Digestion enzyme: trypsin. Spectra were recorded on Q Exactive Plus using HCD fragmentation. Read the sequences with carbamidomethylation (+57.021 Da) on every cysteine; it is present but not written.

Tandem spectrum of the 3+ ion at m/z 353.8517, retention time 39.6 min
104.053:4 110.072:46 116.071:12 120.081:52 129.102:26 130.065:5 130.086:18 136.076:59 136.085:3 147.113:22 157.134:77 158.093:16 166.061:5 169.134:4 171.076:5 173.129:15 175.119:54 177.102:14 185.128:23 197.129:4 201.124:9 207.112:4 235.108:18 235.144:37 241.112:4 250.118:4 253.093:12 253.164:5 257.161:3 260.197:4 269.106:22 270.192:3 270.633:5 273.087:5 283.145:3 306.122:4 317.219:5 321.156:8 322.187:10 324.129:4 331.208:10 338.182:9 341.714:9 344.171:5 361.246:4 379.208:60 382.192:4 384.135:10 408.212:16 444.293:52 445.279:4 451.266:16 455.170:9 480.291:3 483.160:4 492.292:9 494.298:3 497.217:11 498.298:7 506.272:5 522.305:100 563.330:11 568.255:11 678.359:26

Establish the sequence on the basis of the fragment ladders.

Precursor: m/z 353.8517; charge: 3+; neutral mass: 1058.533 Da.

The y ions, taken from the C-terminus, build up from water plus a proton (19.018):
y1 175.119: +156.101 = R
y2 322.187: +147.068 = F
y3 379.208: +57.021 = G
y4 492.292: +113.084 = L/I
y5 563.330: +71.038 = A
y6 678.359: +115.029 = D
MH+ exceeds the last y ion by 381.18, corresponding to residues not identified by this step

In the b series, reading runs from the N-terminus and begins at a proton (1.007):
b? 382.192: +381.185 = residues not identified by this step
b? 497.217: +115.025 = D
b? 568.255: +71.038 = A

Sequence with mass gaps: <381.185>DALGFR. Any L could be I.

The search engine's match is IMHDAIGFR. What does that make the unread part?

381.185: IMH, 381.183 by calculation
Its calculated mass is 1058.533 Da, and the precursor gives 1058.533.

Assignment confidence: secure
Fragment matches: imm M = 104.05; imm H = 110.07; imm F = 120.08; y1-NH3+ = 158.09; y1+ = 175.12; y2+ = 322.19; internal-HDA = 324.13; y3+ = 379.21; b3+ = 382.19; internal-MHD = 384.14; y7++ = 408.21; internal-MHDA = 455.17; y4+ = 492.29; b4+ = 497.22; y5+ = 563.33; b5+ = 568.26; y6+ = 678.36